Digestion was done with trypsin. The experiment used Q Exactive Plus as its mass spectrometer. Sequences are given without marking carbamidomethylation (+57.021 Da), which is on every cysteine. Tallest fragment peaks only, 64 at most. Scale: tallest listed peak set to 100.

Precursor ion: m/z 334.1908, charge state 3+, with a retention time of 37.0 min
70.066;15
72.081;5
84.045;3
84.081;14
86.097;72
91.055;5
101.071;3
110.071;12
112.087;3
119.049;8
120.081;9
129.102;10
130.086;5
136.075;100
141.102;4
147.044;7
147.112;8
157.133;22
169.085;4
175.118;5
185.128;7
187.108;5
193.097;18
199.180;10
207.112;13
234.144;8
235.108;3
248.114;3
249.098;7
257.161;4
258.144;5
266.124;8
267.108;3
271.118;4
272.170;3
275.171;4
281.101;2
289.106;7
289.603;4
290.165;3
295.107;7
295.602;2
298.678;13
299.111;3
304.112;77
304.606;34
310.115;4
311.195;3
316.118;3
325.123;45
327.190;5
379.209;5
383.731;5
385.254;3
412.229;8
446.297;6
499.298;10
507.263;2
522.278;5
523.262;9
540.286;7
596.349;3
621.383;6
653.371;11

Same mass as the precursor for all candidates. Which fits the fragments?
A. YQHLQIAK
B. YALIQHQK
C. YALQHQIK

The peptide is YALIQHQK (B).

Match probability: 0.99
Ion assignments: 84.045 imm Q-NH3; 84.081 imm K-NH3; 86.097 imm L/I; 101.071 imm Q; 110.071 imm H; 129.102 y1-H2O; 130.086 y1-NH3; 136.075 imm Y; 147.112 y1; 207.112 a2; 235.108 b2; 257.161 y2-H2O; 258.144 y2-NH3; 275.171 y2; 327.190 y5 2+; 379.209 IQH internal; 383.731 y6 2+; 412.229 y3; 507.263 IQHQ internal; 522.278 y4-H2O; 523.262 y4-NH3; 540.286 y4; 653.371 y5